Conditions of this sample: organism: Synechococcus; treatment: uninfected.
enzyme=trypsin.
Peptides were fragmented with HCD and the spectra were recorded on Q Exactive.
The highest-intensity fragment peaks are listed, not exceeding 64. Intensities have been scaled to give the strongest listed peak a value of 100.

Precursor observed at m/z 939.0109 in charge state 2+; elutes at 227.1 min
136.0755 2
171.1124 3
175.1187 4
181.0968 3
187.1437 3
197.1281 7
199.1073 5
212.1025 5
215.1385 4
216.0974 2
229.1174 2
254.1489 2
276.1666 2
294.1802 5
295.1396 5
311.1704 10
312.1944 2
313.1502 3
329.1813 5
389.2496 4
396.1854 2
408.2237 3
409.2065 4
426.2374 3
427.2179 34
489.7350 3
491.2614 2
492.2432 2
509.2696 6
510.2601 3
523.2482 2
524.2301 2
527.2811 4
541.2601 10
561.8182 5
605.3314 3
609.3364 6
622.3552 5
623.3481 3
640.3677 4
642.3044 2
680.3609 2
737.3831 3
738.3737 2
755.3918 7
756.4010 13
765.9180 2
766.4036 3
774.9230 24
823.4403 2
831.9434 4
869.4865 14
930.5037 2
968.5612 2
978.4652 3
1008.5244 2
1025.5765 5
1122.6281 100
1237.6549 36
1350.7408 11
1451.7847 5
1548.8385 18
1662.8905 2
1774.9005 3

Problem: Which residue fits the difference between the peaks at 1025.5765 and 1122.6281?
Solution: The distance between the peaks is 97.0516, which fits the residue mass of proline (P), 97.0528.

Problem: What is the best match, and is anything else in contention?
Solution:
1. ITNPTLDPGVIFGYLTR: almost certain

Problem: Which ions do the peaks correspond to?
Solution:
imm. Y 136.08
int PT-CO 171.11
y1 175.12
int PT-H2O 181.10
a2 187.14
b2-H2O 197.13
int PT 199.11
int NP 212.10
b2 215.14
int TN 216.10
int LD 229.12
int PGV 254.15
y2 276.17
int TNP-H2O 295.14
b3-H2O 311.17
int TNP 313.15
b3 329.18
y3 389.25
b4-H2O 408.22
b4-NH3 409.21
b4 426.24
int PTLD 427.22
b5-H2O 509.27
b5-NH3 510.26
b5 527.28
y10++ 561.82
y5 609.34
b6-H2O 622.36
b6 640.37
b7-H2O 737.38
b7 755.39
y6 756.40
y14-H2O++ 765.92
y14-NH3++ 766.40
y14++ 774.92
y15++ 831.94
y7 869.49
parent-NH3++ 930.50
y8 968.56
b10 1008.52
y9 1025.58
y10 1122.63
y11 1237.65
y12 1350.74
y13 1451.78
y14 1548.84
y15 1662.89

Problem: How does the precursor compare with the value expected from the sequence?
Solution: Calc. m/z 939.0120, error -1.2 ppm.

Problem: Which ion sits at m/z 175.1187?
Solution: Peak m/z 175.1187 -> y1: the last residue (R), charge 1+.

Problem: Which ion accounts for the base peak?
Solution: m/z: 1122.6281 | Ion: y10 | Description: the last 10 residues (PGVIFGYLTR), charge 1+